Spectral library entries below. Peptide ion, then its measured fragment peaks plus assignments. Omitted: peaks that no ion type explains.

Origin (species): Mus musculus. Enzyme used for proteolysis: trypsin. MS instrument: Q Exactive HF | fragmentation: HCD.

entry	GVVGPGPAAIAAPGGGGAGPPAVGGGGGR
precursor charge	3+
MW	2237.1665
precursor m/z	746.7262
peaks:
127.0868   27 "int GP-CO"
129.1018   28 "a2"
141.1019   9 "int PA-CO"
143.1171   24 "int AV-CO"
155.0813   30 "int GP"
157.0968   14 "b2"
169.0966   15 "int PA"
171.1125   16 "int AV"
175.1186   23 "y1"
212.1024   21 "int GPG"
226.1181   4 "int GPA"
240.1335   5 "int PAA"
252.1328   6 "int PGP"
256.1644   4 "b3"
266.1503   9 "int PPA"
269.1252   24 "int PGGG"
295.1759   5 "b4-H2O"
323.1684   17 "int PGPA"
326.1440   32 "int PGGGG"
364.1944   23 "y9++"
365.2157   4 "int PPAV"
394.2038   19 "int PGPAA"
397.1790   23 "int PGGGGA"
403.2023   11 "y5"
412.7206   87 "y10++"
422.2380   5 "int PPAVG"
441.2260   4 "y11++"
460.2244   59 "y6"
507.2912   15 "int PGPAAI"
536.3155   4 "a7"
559.2957   28 "y7"
564.3115   13 "b7"
630.3270   25 "y8"
635.3493   12 "b8"
639.3199   30 "y17++"
688.3752   10 "b9-H2O"
706.3856   22 "b9"
727.3829   81 "y9"
819.4584   14 "b10"
824.4330   100 "y10"
864.4302   4 "y11-NH3"
881.4557   80 "y11"
890.5009   11 "b11"
952.4941   15 "y12"
961.5511   34 "b12"
1009.5037   9 "y13"
1066.5330   11 "y14"
1123.5431   10 "y15"
1180.5781   19 "y16"
1277.6228   25 "y17"
Confidence: 99%

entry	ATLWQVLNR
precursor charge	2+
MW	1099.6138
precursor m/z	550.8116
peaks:
145.0965   16 "a2"
155.0808   20 "b2-H2O"
158.0922   6 "y1-NH3"
159.0910   75 "immonium W"
173.0914   22 "b2"
175.1182   39 "y1"
187.1430   12 "int TL-CO"
197.1275   6 "int TL-H2O"
200.1391   4 "int QV-CO"
213.1572   2 "int VL"
215.1384   14 "int TL"
228.1337   8 "int QV"
268.1643   33 "b3-H2O"
272.1340   15 "y2-NH3"
272.1743   17 "int LW-CO"
286.1760   2 "b3"
289.1611   19 "y2"
300.1696   13 "int LW"
315.1430   15 "int WQ"
385.2183   6 "y3-NH3"
399.7197   2 "y6-NH3++"
402.2448   33 "y3"
414.2119   6 "int WQV"
428.2274   5 "int LWQ"
472.2542   4 "b4"
484.2837   2 "y4-NH3"
501.3122   56 "y4"
527.2952   2 "int LWQV"
612.3447   29 "y5-NH3"
629.3700   98 "y5"
798.4157   8 "y6-NH3"
815.4482   100 "y6"
928.5319   31 "y7"
Confidence: 99%